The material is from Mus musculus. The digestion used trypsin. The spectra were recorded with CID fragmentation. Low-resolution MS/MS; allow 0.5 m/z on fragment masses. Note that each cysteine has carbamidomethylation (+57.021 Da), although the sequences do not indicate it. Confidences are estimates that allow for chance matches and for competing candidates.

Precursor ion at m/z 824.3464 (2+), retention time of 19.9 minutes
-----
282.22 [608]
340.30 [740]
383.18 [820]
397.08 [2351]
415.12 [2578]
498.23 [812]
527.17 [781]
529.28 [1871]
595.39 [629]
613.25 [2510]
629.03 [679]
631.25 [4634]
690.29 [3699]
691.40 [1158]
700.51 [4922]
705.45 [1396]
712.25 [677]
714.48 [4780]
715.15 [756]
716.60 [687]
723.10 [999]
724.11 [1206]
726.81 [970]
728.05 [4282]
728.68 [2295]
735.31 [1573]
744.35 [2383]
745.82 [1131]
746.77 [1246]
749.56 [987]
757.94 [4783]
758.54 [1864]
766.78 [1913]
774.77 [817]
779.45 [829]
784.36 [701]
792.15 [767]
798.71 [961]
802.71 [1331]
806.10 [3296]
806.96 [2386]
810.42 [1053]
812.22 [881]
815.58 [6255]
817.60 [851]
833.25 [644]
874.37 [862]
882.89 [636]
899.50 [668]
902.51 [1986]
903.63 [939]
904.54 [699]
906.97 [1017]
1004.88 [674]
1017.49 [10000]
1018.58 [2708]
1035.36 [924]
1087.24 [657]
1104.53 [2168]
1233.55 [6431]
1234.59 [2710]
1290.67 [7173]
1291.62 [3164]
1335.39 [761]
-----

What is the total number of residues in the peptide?
16 residues long.

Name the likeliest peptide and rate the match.
  RGVSESQASDSEGHSD (confidence 0.99)

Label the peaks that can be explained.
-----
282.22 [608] [?]
340.30 [740] [y3-H2O]
383.18 [820] [b4-NH3]
397.08 [2351] [y4-H2O]
415.12 [2578] [y4]
498.23 [812] [?]
527.17 [781] [y5-NH3]
529.28 [1871] [b5]
595.39 [629] [?]
613.25 [2510] [y6-H2O]
629.03 [679] [?]
631.25 [4634] [y6]
690.29 [3699] [?]
691.40 [1158] [?]
700.51 [4922] [?]
705.45 [1396] [?]
712.25 [677] [?]
714.48 [4780] [b14^2]
715.15 [756] [?]
716.60 [687] [?]
723.10 [999] [?]
724.11 [1206] [?]
726.81 [970] [?]
728.05 [4282] [?]
728.68 [2295] [?]
735.31 [1573] [?]
744.35 [2383] [b7]
745.82 [1131] [?]
746.77 [1246] [?]
749.56 [987] [?]
757.94 [4783] [b15^2]
758.54 [1864] [?]
766.78 [1913] [?]
774.77 [817] [?]
779.45 [829] [?]
784.36 [701] [?]
792.15 [767] [?]
798.71 [961] [?]
802.71 [1331] [?]
806.10 [3296] [?]
806.96 [2386] [?]
810.42 [1053] [?]
812.22 [881] [?]
815.58 [6255] [p-H2O^2]
817.60 [851] [?]
833.25 [644] [y8]
874.37 [862] [?]
882.89 [636] [?]
899.50 [668] [?]
902.51 [1986] [b9]
903.63 [939] [b9 isotope]
904.54 [699] [?]
906.97 [1017] [?]
1004.88 [674] [?]
1017.49 [10000] [b10]
1018.58 [2708] [b10 isotope]
1035.36 [924] [?]
1087.24 [657] [?]
1104.53 [2168] [b11]
1233.55 [6431] [b12]
1234.59 [2710] [b12 isotope]
1290.67 [7173] [b13]
1291.62 [3164] [b13 isotope]
1335.39 [761] [y13]
-----

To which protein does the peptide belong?
Filaggrin (Q61570), residues 44 to 59 (other genes whose proteins hold it: 2).

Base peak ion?
m/z 1017.49 represents b10, namely the first 10 residues (RGVSESQASD), charge 1+.